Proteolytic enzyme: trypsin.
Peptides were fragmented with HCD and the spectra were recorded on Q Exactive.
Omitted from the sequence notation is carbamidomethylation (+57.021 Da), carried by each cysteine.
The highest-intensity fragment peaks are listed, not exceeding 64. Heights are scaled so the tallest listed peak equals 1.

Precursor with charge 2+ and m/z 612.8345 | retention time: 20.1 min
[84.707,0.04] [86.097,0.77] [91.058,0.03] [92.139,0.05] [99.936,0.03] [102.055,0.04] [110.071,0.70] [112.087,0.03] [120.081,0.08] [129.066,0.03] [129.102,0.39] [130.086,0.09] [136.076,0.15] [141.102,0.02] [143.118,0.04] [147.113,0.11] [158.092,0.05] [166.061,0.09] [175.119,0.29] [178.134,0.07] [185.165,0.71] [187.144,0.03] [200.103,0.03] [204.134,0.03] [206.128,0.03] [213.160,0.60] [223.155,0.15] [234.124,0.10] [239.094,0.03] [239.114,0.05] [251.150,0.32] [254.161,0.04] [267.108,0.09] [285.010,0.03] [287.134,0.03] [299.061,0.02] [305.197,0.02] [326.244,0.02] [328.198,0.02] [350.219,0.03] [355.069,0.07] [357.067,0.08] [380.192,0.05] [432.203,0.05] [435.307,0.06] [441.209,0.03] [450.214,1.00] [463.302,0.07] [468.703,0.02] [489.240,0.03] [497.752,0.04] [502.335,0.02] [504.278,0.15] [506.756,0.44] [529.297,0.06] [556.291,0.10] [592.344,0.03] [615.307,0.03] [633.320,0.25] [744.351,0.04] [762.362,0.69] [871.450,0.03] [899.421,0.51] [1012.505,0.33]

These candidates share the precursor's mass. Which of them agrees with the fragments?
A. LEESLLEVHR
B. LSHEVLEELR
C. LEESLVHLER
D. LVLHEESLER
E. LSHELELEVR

D fits best. Count the b and y ions that match: 2 for A, 2 for B, 2 for C, 13 for D and 2 for E.

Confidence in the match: confident, 99%
Labelled peaks: y7 2+ = 450.214, immonium L/I = 86.097, a2 = 185.165, immonium H = 110.071, y6 = 762.362, b2 = 213.160, y7 = 899.421, y8 2+ = 506.756, y8 = 1012.505, int(LH) = 251.150, y1 = 175.119, y5 = 633.320, int(LH-CO) = 223.155, y4 = 504.278, y9 2+ = 556.291, int(HE) = 267.108, b4 = 463.302, a4 = 435.307, y1-NH3 = 158.092, int(LHE) = 380.192, int(HE-CO) = 239.114, y6-H2O = 744.351, y8-H2O 2+ = 497.752, immonium E = 102.055, int(VLH) = 350.219, b5 = 592.344, y7-H2O 2+ = 441.209, y5-H2O = 615.307, immonium R-NH3 = 112.087, y2-NH3 = 287.134, b3 = 326.244